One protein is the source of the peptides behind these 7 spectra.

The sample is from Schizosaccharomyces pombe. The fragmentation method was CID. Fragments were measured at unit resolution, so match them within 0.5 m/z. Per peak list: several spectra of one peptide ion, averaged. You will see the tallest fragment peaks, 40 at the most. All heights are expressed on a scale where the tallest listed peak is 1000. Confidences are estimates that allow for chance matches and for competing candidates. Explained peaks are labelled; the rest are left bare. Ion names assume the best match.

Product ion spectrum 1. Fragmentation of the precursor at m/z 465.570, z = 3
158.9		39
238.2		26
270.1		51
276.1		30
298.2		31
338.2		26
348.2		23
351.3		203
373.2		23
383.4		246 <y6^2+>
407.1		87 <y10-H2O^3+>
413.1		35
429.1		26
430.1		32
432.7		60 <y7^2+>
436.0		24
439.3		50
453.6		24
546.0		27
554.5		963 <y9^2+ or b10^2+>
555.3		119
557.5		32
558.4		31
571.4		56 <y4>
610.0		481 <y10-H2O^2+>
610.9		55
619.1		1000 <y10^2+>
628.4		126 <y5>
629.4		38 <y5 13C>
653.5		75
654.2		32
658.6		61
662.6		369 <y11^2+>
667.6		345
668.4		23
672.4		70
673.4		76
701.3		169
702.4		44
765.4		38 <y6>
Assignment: ASEWGVHGPWIR
Match confidence: near certain

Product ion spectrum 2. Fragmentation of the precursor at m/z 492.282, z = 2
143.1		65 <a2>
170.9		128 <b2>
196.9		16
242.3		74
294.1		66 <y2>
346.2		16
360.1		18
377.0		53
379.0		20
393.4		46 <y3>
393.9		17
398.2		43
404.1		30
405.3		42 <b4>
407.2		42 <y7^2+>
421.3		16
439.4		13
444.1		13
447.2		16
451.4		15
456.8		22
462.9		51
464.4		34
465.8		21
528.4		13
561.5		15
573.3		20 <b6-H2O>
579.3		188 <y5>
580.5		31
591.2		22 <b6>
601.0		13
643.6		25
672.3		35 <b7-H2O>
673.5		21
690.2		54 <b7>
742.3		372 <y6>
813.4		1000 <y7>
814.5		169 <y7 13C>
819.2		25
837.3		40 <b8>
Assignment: GIAYSVVFK
Match confidence: near certain

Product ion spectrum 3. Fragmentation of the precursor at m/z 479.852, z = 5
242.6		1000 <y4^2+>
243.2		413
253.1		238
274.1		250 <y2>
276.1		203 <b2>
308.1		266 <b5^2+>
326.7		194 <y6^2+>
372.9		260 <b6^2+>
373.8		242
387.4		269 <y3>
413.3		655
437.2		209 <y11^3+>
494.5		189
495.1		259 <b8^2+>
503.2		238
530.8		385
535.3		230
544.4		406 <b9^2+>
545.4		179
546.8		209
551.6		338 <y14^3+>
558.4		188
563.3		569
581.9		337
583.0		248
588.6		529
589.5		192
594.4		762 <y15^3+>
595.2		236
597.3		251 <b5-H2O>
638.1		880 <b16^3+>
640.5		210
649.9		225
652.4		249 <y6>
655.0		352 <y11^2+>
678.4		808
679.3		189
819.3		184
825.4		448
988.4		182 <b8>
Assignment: FKLPEEDEVFDKHEPAPLVR
Match confidence: near certain

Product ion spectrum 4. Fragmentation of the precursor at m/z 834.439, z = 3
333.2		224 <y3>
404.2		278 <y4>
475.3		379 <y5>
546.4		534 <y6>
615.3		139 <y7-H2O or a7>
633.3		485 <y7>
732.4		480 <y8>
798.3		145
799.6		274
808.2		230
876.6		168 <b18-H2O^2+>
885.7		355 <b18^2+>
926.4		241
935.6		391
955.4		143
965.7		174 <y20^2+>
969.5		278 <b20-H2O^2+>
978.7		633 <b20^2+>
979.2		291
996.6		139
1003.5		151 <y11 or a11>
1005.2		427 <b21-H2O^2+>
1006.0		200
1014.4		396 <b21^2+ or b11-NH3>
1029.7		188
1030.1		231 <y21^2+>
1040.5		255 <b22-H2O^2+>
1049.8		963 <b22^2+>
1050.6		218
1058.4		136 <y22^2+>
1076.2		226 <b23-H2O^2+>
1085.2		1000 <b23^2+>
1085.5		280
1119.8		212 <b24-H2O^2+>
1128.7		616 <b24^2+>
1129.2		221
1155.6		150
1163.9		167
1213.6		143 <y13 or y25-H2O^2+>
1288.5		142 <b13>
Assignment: GINTGEALAM[Oxidation]GEKPISALVSAAASAR
Match confidence: near certain

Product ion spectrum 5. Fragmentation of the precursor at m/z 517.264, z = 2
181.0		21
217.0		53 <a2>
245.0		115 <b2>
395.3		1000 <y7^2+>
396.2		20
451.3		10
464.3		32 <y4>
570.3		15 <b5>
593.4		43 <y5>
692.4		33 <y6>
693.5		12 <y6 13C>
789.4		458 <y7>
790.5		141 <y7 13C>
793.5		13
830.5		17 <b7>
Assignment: DEPVEFLGK
Match confidence: near certain

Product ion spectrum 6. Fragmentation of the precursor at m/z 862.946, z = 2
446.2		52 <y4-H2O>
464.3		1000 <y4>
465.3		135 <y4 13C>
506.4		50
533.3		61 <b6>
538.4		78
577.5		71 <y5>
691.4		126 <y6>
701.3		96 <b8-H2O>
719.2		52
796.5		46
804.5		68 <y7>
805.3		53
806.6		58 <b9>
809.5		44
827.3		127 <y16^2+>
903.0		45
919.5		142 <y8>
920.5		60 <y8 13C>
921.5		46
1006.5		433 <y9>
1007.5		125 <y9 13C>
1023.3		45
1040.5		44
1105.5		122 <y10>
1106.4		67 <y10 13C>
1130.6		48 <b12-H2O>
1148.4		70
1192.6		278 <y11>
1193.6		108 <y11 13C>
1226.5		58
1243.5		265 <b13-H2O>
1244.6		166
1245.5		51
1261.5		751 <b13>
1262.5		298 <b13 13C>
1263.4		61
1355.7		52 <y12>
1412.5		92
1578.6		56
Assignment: AGLAGYSVSDLNIPGYK
Match confidence: near certain

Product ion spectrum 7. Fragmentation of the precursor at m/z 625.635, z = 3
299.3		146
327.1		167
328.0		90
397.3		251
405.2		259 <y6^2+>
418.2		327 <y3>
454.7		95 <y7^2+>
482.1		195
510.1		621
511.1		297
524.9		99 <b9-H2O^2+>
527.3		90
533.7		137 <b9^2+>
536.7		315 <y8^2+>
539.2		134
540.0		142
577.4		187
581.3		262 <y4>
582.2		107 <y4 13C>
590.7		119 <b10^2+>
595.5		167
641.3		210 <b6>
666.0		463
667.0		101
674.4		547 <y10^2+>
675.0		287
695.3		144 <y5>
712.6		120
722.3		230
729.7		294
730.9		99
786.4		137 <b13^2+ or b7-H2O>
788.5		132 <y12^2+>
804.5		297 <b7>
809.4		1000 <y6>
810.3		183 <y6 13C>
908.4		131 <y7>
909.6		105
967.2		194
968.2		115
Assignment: EGLDLIYYVNNYNER
Match confidence: near certain

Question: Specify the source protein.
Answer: Phosphoribosylformylglycinamidine synthase (ade3, O14228).

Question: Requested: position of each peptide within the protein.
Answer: GIAYSVVFK (104-112), FKLPEEDEVFDKHEPAPLVR (137-156), DEPVEFLGK (289-297), AGLAGYSVSDLNIPGYK (335-351), GINTGEALAMGEKPISALVSAAASAR (703-728), EGLDLIYYVNNYNER (1239-1253), ASEWGVHGPWIR (1302-1313).

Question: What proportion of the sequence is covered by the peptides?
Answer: They cover 8% of the protein, 108 of its 1323 residues.